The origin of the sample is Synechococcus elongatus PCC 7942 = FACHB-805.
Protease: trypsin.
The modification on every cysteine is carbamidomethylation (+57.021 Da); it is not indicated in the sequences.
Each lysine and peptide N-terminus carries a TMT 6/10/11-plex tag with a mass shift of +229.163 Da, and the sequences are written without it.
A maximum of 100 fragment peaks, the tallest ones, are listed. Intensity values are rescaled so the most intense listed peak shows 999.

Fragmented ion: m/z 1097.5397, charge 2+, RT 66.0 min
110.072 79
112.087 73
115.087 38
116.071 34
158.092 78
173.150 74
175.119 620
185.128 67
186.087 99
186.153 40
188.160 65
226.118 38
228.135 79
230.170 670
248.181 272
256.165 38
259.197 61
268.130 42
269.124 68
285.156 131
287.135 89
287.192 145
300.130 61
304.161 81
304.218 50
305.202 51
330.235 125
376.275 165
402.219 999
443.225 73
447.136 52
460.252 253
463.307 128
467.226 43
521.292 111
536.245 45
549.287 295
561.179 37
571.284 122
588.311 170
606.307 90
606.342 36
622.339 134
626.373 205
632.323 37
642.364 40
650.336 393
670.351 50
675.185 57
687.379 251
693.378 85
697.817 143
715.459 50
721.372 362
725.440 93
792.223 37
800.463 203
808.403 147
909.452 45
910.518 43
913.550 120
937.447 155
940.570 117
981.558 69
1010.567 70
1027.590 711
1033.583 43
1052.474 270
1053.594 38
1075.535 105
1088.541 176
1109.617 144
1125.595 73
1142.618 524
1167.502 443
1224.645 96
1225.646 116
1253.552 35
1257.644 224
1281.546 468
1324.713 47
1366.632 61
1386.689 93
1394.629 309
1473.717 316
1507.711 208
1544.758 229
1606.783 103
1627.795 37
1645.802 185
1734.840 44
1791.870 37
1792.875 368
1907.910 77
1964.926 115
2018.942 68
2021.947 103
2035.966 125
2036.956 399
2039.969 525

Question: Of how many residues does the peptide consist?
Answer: 18 residues in total.

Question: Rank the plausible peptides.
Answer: GDFTASEDDNIIVQGVER [99%]

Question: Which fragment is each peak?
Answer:
imm R-NH3: 112.087
y1-NH3: 158.092
y1: 175.119
internal-QG: 186.087
internal-NI: 228.135
intact tag: 230.170
a1: 259.197
internal-VQG: 285.156
y2-NH3: 287.135
b1: 287.192
y2: 304.161
b2: 402.219
y4-NH3: 443.225
internal-SEDD: 447.136
y4: 460.252
a3: 521.292
b3: 549.287
y5-NH3: 571.284
y5: 588.311
a4: 622.339
b4-H2O: 632.323
b4: 650.336
y6-NH3: 670.351
y6: 687.379
a5: 693.378
b5: 721.372
y7: 800.463
b6: 808.403
a7: 909.452
y8: 913.550
b7: 937.447
y9-NH3: 1010.567
y9: 1027.590
b8: 1052.474
precursor-H2O²⁺: 1088.541
y10-NH3: 1125.595
y10: 1142.618
b9: 1167.502
a10: 1253.552
y11: 1257.644
b10: 1281.546
a11: 1366.632
y12: 1386.689
b11: 1394.629
y13: 1473.717
b12: 1507.711
y14: 1544.758
b13: 1606.783
y15-H2O: 1627.795
y15: 1645.802
b14: 1734.840
b15: 1791.870
y16: 1792.875
y17: 1907.910

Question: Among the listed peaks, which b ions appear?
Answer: b1, b2, b3, b4, b5, b6, b7, b8, b9, b10, b11, b12, b13, b14 and b15.